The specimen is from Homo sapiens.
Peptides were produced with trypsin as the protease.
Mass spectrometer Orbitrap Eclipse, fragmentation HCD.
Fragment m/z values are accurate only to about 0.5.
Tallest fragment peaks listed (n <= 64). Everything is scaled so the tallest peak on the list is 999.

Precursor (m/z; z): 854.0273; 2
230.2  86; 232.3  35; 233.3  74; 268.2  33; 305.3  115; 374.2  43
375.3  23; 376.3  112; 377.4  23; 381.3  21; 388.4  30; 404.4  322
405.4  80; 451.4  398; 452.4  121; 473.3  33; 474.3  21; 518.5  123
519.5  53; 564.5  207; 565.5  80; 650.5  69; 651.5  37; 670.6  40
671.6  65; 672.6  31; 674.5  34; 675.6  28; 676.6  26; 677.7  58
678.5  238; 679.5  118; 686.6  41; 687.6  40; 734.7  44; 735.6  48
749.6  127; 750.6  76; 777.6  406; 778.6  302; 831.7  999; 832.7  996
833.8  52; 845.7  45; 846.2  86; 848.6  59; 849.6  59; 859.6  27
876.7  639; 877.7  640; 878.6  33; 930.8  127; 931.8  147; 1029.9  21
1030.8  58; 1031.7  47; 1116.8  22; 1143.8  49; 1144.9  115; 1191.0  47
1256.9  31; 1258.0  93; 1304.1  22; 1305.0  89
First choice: (tmtpro)-VNC(cam)VVPGIIK(tmtpro)
Match confidence: confident, 99%
Error: -0.6 ppm; Bond coverage: 9 of 9; From protein: Dehydrogenase/reductase SDR family member 2, mitochondrial (DHRS2, Q13268); Position in protein: 210-219; Measured neutral mass: 1706.040 Da; Residues the ladder does not order: none
Annotated peaks:
451.4 y1
564.5 y2
677.7 y3
734.7 y4
831.7 y5
930.8 y6
1029.9 y7
404.4 b1
518.5 b2
678.5 b3
777.6 b4
876.7 b5
1030.8 b7
1143.8 b8
1256.9 b9
859.6 b5-17
376.3 a1
650.5 a3
749.6 a4
848.6 a5
405.4 b1 isotope
452.4 y1 isotope
519.5 b2 isotope
565.5 y2 isotope
679.5 b3 isotope
1031.7 b7 isotope